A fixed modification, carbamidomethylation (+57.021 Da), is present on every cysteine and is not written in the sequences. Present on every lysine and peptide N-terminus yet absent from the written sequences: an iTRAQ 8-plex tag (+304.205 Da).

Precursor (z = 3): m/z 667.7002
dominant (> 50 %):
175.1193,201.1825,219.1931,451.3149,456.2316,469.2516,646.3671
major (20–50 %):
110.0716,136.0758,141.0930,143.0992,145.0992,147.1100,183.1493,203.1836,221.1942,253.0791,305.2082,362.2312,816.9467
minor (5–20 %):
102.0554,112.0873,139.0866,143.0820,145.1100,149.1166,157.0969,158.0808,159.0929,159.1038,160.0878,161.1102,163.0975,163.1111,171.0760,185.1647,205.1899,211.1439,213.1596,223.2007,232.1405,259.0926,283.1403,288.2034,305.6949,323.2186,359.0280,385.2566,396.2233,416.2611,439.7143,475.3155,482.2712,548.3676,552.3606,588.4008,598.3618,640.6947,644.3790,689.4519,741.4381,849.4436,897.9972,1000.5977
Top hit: GILTIM[+15.9949]DLRPDHSGR
Est. probability: 99%
Mods: oxidation on M6
Elemental formula: C78[13C]7H145N26[15N]O26S
Precursor mass error: +0.4 ppm
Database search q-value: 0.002
Taxon: Penaeus vannamei
Stretches of unproven order: I5-D7, L8-D11
Peak annotations:
mz,ion
110.0716,H immonium
112.0873,R-NH3 immonium
160.0878,y3^2+
175.1193,y1
232.1405,y2
362.2312,b1
456.2316,y4
469.2516,y8^2+
475.3155,b2
482.2712,int(DLRP)
588.4008,b3
646.3671,precursor-CH4SO^3+
689.4519,b4
1000.5977,b7-CH4SO

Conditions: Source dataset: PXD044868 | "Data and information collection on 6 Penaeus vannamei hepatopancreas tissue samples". The sample originates from Penaeus vannamei. Conditions of this sample: material: hepatopancreas; treatment: white spot syndrome virus infection; time: 12 h post infection. The proteins had been digested by trypsin. Instrument used: Q Exactive HF.